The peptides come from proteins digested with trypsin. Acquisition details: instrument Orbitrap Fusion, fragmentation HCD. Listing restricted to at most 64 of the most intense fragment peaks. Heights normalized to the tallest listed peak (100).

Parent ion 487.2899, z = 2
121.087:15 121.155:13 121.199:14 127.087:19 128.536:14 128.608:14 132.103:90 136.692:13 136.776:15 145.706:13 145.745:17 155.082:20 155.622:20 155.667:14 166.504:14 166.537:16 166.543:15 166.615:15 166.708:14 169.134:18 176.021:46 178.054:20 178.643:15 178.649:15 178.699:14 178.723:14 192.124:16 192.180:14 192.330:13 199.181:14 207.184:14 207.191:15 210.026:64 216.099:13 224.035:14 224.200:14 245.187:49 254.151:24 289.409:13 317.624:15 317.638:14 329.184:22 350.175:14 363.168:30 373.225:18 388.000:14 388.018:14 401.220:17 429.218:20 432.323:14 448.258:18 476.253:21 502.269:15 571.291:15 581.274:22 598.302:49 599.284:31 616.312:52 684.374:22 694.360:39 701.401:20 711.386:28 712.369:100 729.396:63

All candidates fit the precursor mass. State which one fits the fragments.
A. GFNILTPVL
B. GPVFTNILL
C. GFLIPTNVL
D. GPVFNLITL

The peptide is GPVFTNILL (B). Looking at matched b and y ions, we get 1 for A, 8 for B, 1 for C and 4 for D.

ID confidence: confident
Fragment matches: y1 = 132.10, y2 = 245.19, b2 = 155.08, b3 = 254.15, b4 = 401.22, b5 = 502.27, b6 = 616.31, b7 = 729.40, b6-18 = 598.30, b6-17 = 599.28, b7-18 = 711.39, b7-17 = 712.37, a2 = 127.09, a4 = 373.23, a7 = 701.40, int(TNI) = 329.18, int(FTN) = 363.17, int(FTNI) = 476.25